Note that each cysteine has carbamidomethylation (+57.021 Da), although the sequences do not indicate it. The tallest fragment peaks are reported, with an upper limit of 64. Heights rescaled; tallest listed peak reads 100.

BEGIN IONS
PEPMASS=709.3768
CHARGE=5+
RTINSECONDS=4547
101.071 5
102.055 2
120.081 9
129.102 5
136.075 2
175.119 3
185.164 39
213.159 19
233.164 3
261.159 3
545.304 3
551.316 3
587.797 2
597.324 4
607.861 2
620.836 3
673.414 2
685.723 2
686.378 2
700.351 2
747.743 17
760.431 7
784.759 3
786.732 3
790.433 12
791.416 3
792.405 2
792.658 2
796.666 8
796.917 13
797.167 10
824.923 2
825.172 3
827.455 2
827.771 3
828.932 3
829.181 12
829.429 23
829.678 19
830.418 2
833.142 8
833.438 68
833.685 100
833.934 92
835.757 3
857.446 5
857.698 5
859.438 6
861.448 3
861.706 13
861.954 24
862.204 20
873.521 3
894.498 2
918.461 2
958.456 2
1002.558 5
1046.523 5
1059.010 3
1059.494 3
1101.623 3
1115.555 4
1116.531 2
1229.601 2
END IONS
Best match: VLFSREEGQQQGEQRLQESVIVEISKEQIR
Assignment confidence: very high
Elemental formula: C151H252N46O52
Calculated mass: 3541.8489 Da
Error: -0.4 ppm
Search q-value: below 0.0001
Neutral mass: 3541.848 Da
Stretches of unproven order: V1-L2, F3-E7, G12-E13, Q14-S19, S25-K26, E27-I29
What each peak is:
185.164,a2
213.159,b2
747.743,y19+++
790.433,y20+++
120.081,imm F
760.431,y6
101.071,imm Q
1002.558,y8
1046.523,b9
1115.555,b19++
1101.623,y9
873.521,y7
545.304,y4
861.448,b7
551.316,y9++
175.119,y1
607.861,y10++
102.055,imm E
685.723,y17+++
918.461,b8
587.797,b10++

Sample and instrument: Sample details: material: tempeh; extract: SDS lysate, S-Trap tryptic peptides. Digestion protease: trypsin. The peptide ions were fragmented by HCD; the mass spectrometer was Orbitrap Exploris 480.